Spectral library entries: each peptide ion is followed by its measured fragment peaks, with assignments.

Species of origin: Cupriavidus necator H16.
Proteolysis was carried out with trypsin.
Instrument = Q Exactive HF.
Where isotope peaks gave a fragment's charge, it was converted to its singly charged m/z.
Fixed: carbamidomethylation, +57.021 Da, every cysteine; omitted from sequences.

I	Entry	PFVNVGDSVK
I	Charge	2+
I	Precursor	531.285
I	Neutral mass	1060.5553
M/Z	Abundance	ion
110.0714	0.08
119.4615	0.05
120.0811	0.35	immonium F
126.0319	0.04
129.1024	0.28	y1-H2O
130.0861	0.27	y1-NH3
147.1125	0.34	y1
159.0910	0.05
185.0560	0.12
186.1252	0.05	int. VN-CO
210.1565	0.25
210.1807	0.10
214.1197	0.11	int. VN
217.1335	1.00	a2
235.1187	0.07
241.1153	0.05
245.1286	0.57	b2
262.1412	0.09
305.2239	0.10
333.2110	0.07	y3
341.1473	0.07
344.1973	0.07	b3
458.2350	0.05	b4
505.2622	0.10	y5
556.7189	0.05
604.3345	0.08	y6
718.3696	0.17	y7
719.5099	0.06
817.4431	0.21	y8
831.7470	0.05
964.5053	0.15	y9
Assignment confidence: 99%

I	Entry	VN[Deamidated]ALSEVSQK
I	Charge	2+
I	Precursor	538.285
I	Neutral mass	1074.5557
M/Z	Abundance	ion
117.1020	0.20
129.1023	0.72	y1-H2O
130.0865	0.23	y1-NH3
147.1132	0.45	y1
154.8240	0.15
159.0766	0.43	int. N[Deamidated]A-CO
169.0975	0.21
187.0717	0.21	int. N[Deamidated]A
188.4588	0.12
210.4732	0.38
210.4967	0.21
215.1029	1.00	b2
216.0975	0.16	int. SQ
238.0754	0.11
240.1345	0.27
255.1328	0.20
257.1618	0.16	y2-H2O
258.1451	0.38	a3
272.1588	0.16	int. ALS
275.1713	0.13	y2
286.1400	0.18	b3
300.1552	0.19	int. N[Deamidated]AL
316.1515	0.14	int. SEV
357.7319	0.14
362.2045	0.76	y3
371.2279	0.23
461.2715	0.40	y4
590.3124	0.21	y5
677.3474	0.89	y6
790.4312	0.47	y7
791.4211	0.13
976.4998	0.88	y9
Assignment confidence: 99%